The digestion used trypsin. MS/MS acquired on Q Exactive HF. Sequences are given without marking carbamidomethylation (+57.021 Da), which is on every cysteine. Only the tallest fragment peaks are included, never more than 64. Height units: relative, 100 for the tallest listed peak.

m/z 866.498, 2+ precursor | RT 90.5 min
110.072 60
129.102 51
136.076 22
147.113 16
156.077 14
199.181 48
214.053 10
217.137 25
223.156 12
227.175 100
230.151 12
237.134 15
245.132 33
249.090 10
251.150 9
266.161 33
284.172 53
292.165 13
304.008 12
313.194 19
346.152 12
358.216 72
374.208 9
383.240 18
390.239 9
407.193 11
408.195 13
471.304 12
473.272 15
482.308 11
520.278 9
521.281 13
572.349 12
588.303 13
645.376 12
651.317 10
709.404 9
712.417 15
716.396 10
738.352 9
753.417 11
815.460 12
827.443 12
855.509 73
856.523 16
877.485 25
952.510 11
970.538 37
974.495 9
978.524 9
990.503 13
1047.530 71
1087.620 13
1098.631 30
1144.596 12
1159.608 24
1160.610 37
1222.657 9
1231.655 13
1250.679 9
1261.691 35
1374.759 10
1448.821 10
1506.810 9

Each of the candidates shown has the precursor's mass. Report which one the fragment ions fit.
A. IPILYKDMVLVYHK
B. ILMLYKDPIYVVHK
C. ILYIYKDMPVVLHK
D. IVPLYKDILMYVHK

Answer: B, ILMLYKDPIYVVHK.

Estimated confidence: 0.99
Assigned peaks:
| m/z | ion |
|---|---|
| 110.072 | imm H |
| 129.102 | y1-H2O |
| 136.076 | imm Y |
| 147.113 | y1 |
| 199.181 | a2 |
| 217.137 | internal LM-CO |
| 227.175 | b2 |
| 237.134 | internal VH |
| 245.132 | internal LM |
| 266.161 | y2-H2O |
| 284.172 | y2 |
| 292.165 | internal YK |
| 358.216 | b3 |
| 374.208 | internal PIY |
| 383.240 | y3 |
| 407.193 | internal YKD |
| 408.195 | internal MLY |
| 471.304 | b4 |
| 473.272 | internal PIYV |
| 482.308 | y4 |
| 520.278 | internal LYKD |
| 521.281 | internal LMLY |
| 645.376 | y5 |
| 709.404 | internal PIYVVH |
| 716.396 | b12-NH3++ |
| 753.417 | y12++ |
| 855.509 | y7 |
| 877.485 | b7 |
| 970.538 | y8 |
| 1087.620 | b9 |
| 1098.631 | y9 |
| 1250.679 | b10 |
| 1261.691 | y10 |
| 1448.821 | b12 |